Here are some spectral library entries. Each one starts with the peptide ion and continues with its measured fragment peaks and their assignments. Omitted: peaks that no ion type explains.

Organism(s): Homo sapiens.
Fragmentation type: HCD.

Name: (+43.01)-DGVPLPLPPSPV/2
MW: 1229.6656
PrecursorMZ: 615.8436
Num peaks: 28
131.045 2 a1
159.040 9 b1
183.149 18 int(PL-CO)
185.092 4 int(PS)
195.113 4 int(PP)
211.144 23 int(PL)
215.139 50 y2
216.062 29 b2
254.150 2 int(GVP)
264.135 5 int(PPS-H2O)
282.145 21 int(PPS)
284.161 3 y3-H2O
287.135 13 a3
302.171 3 y3
308.197 15 int(PLP)
315.130 14 b3
399.225 5 y4
405.248 2 int(PLPP)
412.182 2 b4
421.281 11 int(PLPL)
478.267 7 y5-H2O
492.282 8 int(PLPPS)
496.277 100 y5
518.334 5 int(PLPLP)
622.317 1 b6
706.414 7 y7
819.501 1 y8
916.552 27 y9
Certainty: 0.99

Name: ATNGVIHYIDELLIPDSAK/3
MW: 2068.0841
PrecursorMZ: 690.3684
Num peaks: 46
102.056 4 imm E
110.072 7 imm H
129.103 7 y1-H2O
130.087 4 y1-NH3
136.076 8 imm Y
145.098 14 a2
147.113 7 y1
155.082 4 b2-H2O
172.072 2 int(NG)
173.093 13 b2
199.181 6 int(LL-CO)
213.087 3 int(PD)
218.151 3 y2
227.176 4 int(LL)
245.078 4 int(DE)
251.151 4 int(IH)
259.135 3 y5²⁺
271.141 5 int(NGV)
300.120 5 int(PDS)
305.183 15 y3
344.158 2 b4
358.161 4 int(IDE)
371.157 6 int(PDSA)
414.215 4 int(IHY)
420.210 4 y4
499.253 5 y5-H2O
517.263 100 y5
529.242 3 int(HYID)
607.298 4 b11²⁺
630.347 31 y6
693.370 4 b7
743.432 25 y7
757.400 5 y13²⁺
856.433 6 b8
856.518 5 y8
891.988 3 y16²⁺
949.009 4 y17²⁺
949.511 5 y17²⁺+i
969.522 4 b9
985.558 3 y9
1084.545 5 b10
1100.590 6 y10
1213.580 17 b11
1326.674 9 b12
1376.737 4 y12
1439.761 3 b13
Certainty: 0.99

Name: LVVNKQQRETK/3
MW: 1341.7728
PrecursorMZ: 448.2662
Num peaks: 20
101.071 9 imm Q
102.055 10 imm E
129.103 100 y1-H2O
130.087 14 y1-NH3
147.113 19 y1
185.165 46 a2
213.160 13 b2
230.150 9 y2-H2O
248.160 14 y2
459.262 12 y7²⁺
507.774 4 y8-NH3²⁺
516.287 22 y8²⁺
556.807 4 y9-H2O²⁺
557.305 10 y9-NH3²⁺
565.819 48 y9²⁺
615.351 14 y10²⁺
772.399 3 y6-NH3
789.418 16 y6
917.518 3 y7
1031.553 4 y8
Certainty: 0.99

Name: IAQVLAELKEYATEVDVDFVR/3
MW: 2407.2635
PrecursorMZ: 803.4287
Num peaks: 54
101.072 52 imm Q
102.056 8 imm E
120.081 14 imm F
136.076 38 imm Y
157.134 30 a2
175.120 31 y1
185.129 43 b2
200.104 22 int(AQ)
200.140 19 int(QV-CO)
201.088 9 int(AE)
203.103 9 int(TE-CO)
213.160 11 int(VL)
228.135 15 int(QV)
231.098 15 int(TE)
242.187 15 int(LK)
299.172 21 int(AQV)
313.188 100 b3
314.172 24 int(LAE)
341.219 7 int(QVL)
384.261 15 a4
395.229 8 b4-NH3
412.256 44 b4
421.257 40 y3
427.255 8 int(LAEL)
492.247 8 int(KEYA)
497.346 7 a5
525.341 14 b5
536.284 35 y4
596.379 9 b6
635.353 54 y5
725.421 17 b7
750.380 98 y6
785.893 15 y13²⁺
838.506 8 b8
842.435 12 y14²⁺
849.449 81 y7
906.957 7 y15²⁺
907.458 10 y15²⁺+i
933.470 7 y16-H2O²⁺
942.475 25 y16²⁺
978.492 41 y8
990.014 7 y17-H2O²⁺
990.513 12 y17-NH3²⁺
999.018 30 y17²⁺
1048.552 18 y18²⁺
1079.540 60 y9
1095.652 15 b10
1104.073 8 y19-NH3²⁺
1112.583 8 y19²⁺
1148.101 10 y20²⁺
1150.578 44 y10
1313.642 33 y11
1442.685 32 y12
1570.778 10 y13
Certainty: 0.99